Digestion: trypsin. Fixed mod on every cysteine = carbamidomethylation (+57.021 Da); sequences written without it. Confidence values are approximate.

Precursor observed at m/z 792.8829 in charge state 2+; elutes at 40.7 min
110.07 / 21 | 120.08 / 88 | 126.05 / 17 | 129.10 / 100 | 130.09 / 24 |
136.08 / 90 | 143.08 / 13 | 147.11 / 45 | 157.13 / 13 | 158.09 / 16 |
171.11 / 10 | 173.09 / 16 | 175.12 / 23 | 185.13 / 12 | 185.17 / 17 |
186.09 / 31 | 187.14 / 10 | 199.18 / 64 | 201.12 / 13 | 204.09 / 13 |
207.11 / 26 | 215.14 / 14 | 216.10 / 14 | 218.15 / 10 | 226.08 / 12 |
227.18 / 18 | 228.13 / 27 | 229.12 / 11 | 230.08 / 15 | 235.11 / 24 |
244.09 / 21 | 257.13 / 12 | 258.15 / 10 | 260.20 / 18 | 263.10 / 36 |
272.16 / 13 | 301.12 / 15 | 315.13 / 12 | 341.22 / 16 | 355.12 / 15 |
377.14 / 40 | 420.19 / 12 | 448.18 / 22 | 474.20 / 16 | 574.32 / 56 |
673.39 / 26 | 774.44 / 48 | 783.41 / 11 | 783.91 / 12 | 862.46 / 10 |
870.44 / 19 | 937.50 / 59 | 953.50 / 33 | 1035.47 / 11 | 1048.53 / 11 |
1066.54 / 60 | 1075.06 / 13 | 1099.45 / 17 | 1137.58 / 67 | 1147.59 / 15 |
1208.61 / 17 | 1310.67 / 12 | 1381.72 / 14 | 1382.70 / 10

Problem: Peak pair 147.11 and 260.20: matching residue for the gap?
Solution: Delta = 113.09; match: leucine or isoleucine (L/I) (residue mass 113.08).

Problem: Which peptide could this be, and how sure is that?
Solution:
- FDNAAEYTVGQEIK (0.99)

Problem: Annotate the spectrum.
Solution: 120.08 [imm. F]; 129.10 [y(1)-H2O+]; 130.09 [y(1)-NH3+]; 136.08 [imm. Y]; 143.08 [int AA]; 147.11 [y(1)+]; 158.09 [int NA-CO]; 186.09 [int NA]; 201.12 [int TV]; 230.08 [int DN]; 235.11 [a(2)+]; 257.13 [int NAA]; 258.15 [int TVG]; 260.20 [y(2)+]; 263.10 [b(2)+]; 301.12 [int DNA]; 315.13 [int GQE]; 377.14 [b(3)+]; 448.18 [b(4)+]; 574.32 [y(5)+]; 673.39 [y(6)+]; 774.44 [y(7)+]; 937.50 [y(8)+]; 1048.53 [y(9)-H2O+]; 1066.54 [y(9)+]; 1137.58 [y(10)+]; 1208.61 [y(11)+]

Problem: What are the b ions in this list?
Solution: b2, b3 and b4.

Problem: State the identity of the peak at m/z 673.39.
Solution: m/z 673.39 is assigned as y(6)+, that is, the last 6 residues (VGQEIK), charge 1+.

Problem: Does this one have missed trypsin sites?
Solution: Zero.

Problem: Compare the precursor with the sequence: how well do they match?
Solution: Error +2.8 ppm vs. calculated m/z 792.8807.